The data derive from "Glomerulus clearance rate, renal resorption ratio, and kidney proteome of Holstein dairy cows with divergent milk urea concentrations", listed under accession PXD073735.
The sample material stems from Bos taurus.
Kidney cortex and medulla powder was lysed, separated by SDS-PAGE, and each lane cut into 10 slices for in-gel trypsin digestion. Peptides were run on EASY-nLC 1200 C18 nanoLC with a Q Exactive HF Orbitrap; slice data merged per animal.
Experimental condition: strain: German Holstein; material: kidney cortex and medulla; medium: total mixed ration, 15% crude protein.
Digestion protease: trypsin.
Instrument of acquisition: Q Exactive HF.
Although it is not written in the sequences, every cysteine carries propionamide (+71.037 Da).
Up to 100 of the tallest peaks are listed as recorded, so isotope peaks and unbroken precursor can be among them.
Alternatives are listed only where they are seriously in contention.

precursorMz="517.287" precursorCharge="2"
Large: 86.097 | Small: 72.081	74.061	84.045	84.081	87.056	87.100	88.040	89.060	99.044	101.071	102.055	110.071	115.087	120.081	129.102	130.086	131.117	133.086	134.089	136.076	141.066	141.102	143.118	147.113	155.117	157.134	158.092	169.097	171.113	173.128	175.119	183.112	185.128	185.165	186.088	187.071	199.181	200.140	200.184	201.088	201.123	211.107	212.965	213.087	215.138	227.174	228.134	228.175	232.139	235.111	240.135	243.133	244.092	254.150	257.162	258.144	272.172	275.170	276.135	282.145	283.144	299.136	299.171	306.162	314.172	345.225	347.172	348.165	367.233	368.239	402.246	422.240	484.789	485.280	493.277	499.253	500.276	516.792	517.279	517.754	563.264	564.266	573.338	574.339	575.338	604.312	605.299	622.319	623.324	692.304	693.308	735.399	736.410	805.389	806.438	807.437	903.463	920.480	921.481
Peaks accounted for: 147.113 (y1); 275.170 (y2); 422.240 (y3); 493.277 (y4); 622.319 (y5); 735.399 (y6); 806.438 (y7); 920.480 (y8); 228.134 (b2); 299.171 (b3); 129.102 (y1-18); 130.086 (y1-17); 257.162 (y2-18); 258.144 (y2-17); 604.312 (y5-18); 605.299 (y5-17); 903.463 (y8-17); 211.107 (b2-17); 282.145 (b3-17); 200.140 (a2); 157.134 (int AL-28); 158.092 (int NA-28); 185.128 (int AL); 186.088 (int NA); 201.088 (int EA); 215.138 (int LE-28); 243.133 (int LE); 276.135 (int FQ); 314.172 (int ALE); 347.172 (int AFQ); 84.045 (imm E-18); 84.081 (imm K-17); 86.097 (imm L/I); 87.056 (imm N); 101.071 (imm Q); 102.055 (imm E); 120.081 (imm F); 87.100 (imm L/I isotope); 623.324 (y5 isotope); 807.437 (y7 isotope); 921.481 (y8 isotope)
Match: INALEAFQK, probability 0.99
Monoisotopic mass: 1032.5604 Da
Explained intensity: 63%
Cleavages seen: 8 of 8
Precursor neutral mass: 1032.559 Da